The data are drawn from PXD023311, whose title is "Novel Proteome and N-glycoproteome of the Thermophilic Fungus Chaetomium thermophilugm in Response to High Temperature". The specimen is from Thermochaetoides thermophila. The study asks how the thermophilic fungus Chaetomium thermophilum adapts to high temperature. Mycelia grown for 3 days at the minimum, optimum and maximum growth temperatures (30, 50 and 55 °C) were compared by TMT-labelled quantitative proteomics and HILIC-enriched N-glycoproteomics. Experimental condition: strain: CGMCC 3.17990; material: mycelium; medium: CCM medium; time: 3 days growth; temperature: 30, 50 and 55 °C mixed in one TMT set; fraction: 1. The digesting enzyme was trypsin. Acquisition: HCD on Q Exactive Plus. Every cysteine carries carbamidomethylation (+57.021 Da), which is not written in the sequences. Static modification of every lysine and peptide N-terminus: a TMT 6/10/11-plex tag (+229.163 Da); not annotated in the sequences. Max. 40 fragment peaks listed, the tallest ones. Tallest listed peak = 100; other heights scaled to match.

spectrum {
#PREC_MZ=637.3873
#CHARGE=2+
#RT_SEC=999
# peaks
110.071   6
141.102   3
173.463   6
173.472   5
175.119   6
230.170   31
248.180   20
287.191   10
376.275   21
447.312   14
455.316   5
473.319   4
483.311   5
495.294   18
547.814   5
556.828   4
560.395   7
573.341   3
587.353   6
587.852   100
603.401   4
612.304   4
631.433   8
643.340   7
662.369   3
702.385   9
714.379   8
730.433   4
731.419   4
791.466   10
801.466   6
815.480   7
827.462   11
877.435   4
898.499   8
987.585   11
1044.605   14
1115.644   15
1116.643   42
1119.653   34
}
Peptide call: GPVCAIAK
ID confidence: 0.99
PTMs: only the fixed ones
Monoisotopic mass: 1272.7630 Da
Intensity explained: 32%
Cleavages seen: 6 of 7
Species: Chaetomium thermophilum
Annotated peaks: 230.170 [tag ion]; 287.191 [b1]; 376.275 [y1]; 447.312 [y2]; 455.316 [a3]; 483.311 [b3]; 560.395 [y3]; 631.433 [y4]; 643.340 [b4]; 714.379 [b5]; 791.466 [y5]; 827.462 [b6]; 898.499 [b7]; 987.585 [y7]